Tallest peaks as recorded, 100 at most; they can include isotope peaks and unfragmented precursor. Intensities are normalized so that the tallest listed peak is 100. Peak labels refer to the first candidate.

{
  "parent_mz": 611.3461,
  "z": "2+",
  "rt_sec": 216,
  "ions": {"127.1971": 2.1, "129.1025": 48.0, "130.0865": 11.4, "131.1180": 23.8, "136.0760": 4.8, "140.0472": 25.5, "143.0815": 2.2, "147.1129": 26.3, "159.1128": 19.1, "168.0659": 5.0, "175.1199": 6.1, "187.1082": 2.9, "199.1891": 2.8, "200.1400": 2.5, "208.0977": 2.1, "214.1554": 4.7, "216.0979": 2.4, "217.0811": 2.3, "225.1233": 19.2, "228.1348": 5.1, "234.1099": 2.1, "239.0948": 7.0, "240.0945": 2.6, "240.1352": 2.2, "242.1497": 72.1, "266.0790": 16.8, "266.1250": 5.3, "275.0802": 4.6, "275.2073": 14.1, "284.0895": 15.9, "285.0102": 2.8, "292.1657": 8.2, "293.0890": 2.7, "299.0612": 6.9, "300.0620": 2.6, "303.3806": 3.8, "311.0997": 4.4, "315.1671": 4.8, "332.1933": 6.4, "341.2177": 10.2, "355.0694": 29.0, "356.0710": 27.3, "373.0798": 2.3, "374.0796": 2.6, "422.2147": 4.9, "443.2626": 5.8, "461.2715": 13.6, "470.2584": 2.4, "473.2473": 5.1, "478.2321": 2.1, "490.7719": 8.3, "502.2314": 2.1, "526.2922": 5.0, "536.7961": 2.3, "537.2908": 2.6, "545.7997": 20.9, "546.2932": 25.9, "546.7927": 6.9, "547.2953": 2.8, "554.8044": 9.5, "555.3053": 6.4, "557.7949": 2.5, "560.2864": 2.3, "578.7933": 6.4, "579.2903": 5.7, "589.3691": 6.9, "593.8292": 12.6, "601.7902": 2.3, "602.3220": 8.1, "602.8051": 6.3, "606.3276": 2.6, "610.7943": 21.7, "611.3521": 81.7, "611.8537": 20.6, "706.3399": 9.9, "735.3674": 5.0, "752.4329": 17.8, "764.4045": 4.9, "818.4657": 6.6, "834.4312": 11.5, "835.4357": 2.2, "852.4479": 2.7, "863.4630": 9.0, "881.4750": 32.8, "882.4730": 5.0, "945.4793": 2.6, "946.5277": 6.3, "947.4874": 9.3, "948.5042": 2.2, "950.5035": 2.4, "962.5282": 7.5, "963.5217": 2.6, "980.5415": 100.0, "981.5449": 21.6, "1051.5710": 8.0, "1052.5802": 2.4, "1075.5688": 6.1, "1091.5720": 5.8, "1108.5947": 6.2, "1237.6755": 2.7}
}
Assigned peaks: 129.1025 = y1-H2O, 130.0865 = y1-NH3, 136.0760 = Y immonium, 147.1129 = y1, 200.1400 = int(QV-CO), 214.1554 = a2, 225.1233 = b2-NH3, 228.1348 = int(QV), 242.1497 = b2, 275.2073 = y2, 292.1657 = int(YK), 315.1671 = int(KGE), 341.2177 = b3, 443.2626 = y4-H2O, 461.2715 = y4, 470.2584 = b4, 478.2321 = int(EYKG), 490.7719 = y8^2+, 545.7997 = y9-H2O^2+, 546.2932 = y9-NH3^2+, 546.7927 = y9-NH3^2+ M+1, 547.2953 = y9-NH3^2+ M+2, 554.8044 = y9^2+, 555.3053 = y9^2+ M+1, 589.3691 = y5, 752.4329 = y6, 863.4630 = y7-H2O, 881.4750 = y7, 882.4730 = y7 M+1, 947.4874 = b8, 962.5282 = y8-H2O, 980.5415 = y8, 981.5449 = y8 M+1, 1075.5688 = b9, 1091.5720 = y9-NH3, 1108.5947 = y9
Top candidate: IQVEYKGEKK
Confidence in the match: 99%
Alternative assignments: none in contention
Modifications: none
Molecular formula: C55H92N14O17
Calculated monoisotopic mass: 1220.6765 Da
Error: +0.9 ppm
Matched intensity: 53%

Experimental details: Protease for the digest: trypsin. Fragmentation was carried out by HCD.